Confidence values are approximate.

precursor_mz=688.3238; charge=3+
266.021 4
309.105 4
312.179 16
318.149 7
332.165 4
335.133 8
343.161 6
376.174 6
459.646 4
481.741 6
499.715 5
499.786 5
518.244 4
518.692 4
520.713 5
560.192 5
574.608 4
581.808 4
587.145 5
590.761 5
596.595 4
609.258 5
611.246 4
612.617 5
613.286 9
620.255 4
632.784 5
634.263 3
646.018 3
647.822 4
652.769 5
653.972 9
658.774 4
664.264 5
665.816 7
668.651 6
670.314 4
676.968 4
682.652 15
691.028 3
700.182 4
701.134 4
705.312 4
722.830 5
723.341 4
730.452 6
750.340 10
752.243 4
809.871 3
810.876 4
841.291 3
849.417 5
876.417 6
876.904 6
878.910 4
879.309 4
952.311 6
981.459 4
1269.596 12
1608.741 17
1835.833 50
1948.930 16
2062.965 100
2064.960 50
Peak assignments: [(2062.965, "prec"), (1835.833, "y15"), (1948.930, "y16"), (312.179, "y2"), (682.652, "prec-17^3"), (750.340, "y6"), (318.149, "y5^2"), (343.161, "b3"), (481.741, "y8^2"), (612.617, "y15^3"), (722.830, "y12^2"), (809.871, "b14-18^2")]
Proposed peptide: NIDLYDHETIVDAHDHR
Match confidence: almost certain, 99%
Mods: none
Theoretical neutral mass: 2061.9504 Da
Explained intensity: 44%
Bonds covered: 8 of 16
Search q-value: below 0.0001
Protein match: Saccharopine dehydrogenase [NAD(+), L-lysine-forming] (SAMN05444388_102345, A0A1M5J264)
Residues: 109-125
Taxon: Flavobacterium johnsoniae
Precursor neutral mass: 2061.950 Da
Order not shown by the fragments: L4-Y5, D6-T9, I10-V11, A13-D15, H16-R17

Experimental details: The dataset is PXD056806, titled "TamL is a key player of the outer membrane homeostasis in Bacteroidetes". The sample is from Flavobacterium johnsoniae. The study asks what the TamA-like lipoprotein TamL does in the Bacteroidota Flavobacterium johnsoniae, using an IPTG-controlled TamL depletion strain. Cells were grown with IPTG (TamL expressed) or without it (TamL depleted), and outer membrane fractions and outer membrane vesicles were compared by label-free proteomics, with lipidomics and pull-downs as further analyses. Enzymatic digestion was performed using trypsin. The peptides were measured on timsTOF Pro.